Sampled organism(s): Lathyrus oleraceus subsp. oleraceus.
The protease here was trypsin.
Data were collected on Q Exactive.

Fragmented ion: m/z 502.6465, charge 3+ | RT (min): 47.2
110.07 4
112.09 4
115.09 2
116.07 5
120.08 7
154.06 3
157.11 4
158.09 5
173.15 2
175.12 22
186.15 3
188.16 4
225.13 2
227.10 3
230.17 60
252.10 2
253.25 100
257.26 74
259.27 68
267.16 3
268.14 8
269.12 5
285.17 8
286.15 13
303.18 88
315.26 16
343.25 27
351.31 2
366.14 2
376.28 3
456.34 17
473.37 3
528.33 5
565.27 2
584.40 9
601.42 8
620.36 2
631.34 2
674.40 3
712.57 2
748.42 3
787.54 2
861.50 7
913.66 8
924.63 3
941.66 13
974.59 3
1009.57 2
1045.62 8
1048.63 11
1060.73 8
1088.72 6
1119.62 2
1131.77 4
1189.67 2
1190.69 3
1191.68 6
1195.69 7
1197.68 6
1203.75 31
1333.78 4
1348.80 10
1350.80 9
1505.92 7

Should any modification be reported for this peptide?
Yes. Modification(s): a TMT 6/10/11-plex tag on the N-terminus and a TMT 6/10/11-plex tag on K4.

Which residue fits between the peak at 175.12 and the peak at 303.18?
A difference of 128.06 is observed; it matches glutamine (Q), residue mass 128.06.

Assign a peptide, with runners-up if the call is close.
[TMT6plex]-LLQK[TMT6plex]FDQR - almost certain

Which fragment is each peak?
m/z 112.09: imm. R-NH3
m/z 120.08: imm. F
m/z 157.11: y1-H2O
m/z 158.09: y1-NH3
m/z 175.12: y1
m/z 230.17: cleaved tag
m/z 285.17: y2-H2O
m/z 286.15: y2-NH3
m/z 303.18: y2
m/z 315.26: a1
m/z 343.25: b1
m/z 456.34: b2
m/z 565.27: y4
m/z 584.40: b3
m/z 620.36: int. K[TMT6plex]FD
m/z 748.42: int. QK[TMT6plex]FD
m/z 913.66: a4
m/z 924.63: b4-NH3
m/z 941.66: b4
m/z 1060.73: a5
m/z 1088.72: b5
m/z 1203.75: b6
m/z 1505.92: precursor